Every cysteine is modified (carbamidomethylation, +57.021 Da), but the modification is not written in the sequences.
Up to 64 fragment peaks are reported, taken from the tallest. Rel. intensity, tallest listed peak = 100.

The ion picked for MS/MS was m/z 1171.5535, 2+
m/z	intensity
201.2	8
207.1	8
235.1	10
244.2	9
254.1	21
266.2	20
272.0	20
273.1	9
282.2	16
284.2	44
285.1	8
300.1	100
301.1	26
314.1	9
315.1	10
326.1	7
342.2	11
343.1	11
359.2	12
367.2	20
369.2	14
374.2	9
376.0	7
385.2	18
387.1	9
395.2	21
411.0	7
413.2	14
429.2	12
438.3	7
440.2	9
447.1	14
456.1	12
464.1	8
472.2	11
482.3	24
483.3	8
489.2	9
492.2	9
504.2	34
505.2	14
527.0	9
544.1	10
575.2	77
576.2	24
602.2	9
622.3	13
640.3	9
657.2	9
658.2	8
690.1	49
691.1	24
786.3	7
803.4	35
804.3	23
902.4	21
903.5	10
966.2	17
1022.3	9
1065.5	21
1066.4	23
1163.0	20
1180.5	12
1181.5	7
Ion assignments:
- 284.2: y2 +HK
- 447.1: y3 +Y
- 504.2: y4 +G
- 575.2: y5 +A
- 690.1: y6 +D
- 803.4: y7 +I
- 902.4: y8 +V
- 1065.5: y9 +Y
- 1180.5: y10 +D
- 300.1: b3 +EGI
- 413.2: b4 +I
- 429.2: y3-H2O
- 282.2: b3-H2O
- 395.2: b4-H2O
- 482.3: b5-H2O
- 640.3: b7-H2O
- 385.2: a4
- 472.2: a5
- 483.3: b5-H2O 13C
- 505.2: y4 13C
- 576.2: y5 13C
- 691.1: y6 13C
- 804.3: y7 13C
- 903.5: y8 13C
- 1181.5: y10 13C
Best hit: EGIISSAQDFNDYVIDAGYHK
Assignment confidence: 99%
PTMs: none; Molecular formula: C104H152N26O36; Calculated mass: 2341.0863 Da; Precursor mass error: +2.6 ppm; Intensity explained: 59%; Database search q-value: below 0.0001; Protein match: Uncharacterized protein YqzC (yqzC, O32023); Protein positions: 110-130; Species: Bacillus subtilis

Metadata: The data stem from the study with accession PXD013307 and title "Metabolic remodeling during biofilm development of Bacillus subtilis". Biological source: Bacillus subtilis subsp. subtilis NCIB 3610 = ATCC 6051 = DSM 10. The sample: strain: NCIB 3610; material: pellicle biofilm cells; time: 28 h. enzyme=trypsin. Fragment ions were generated by HCD. Low-resolution MS/MS; allow 0.5 m/z on fragment masses.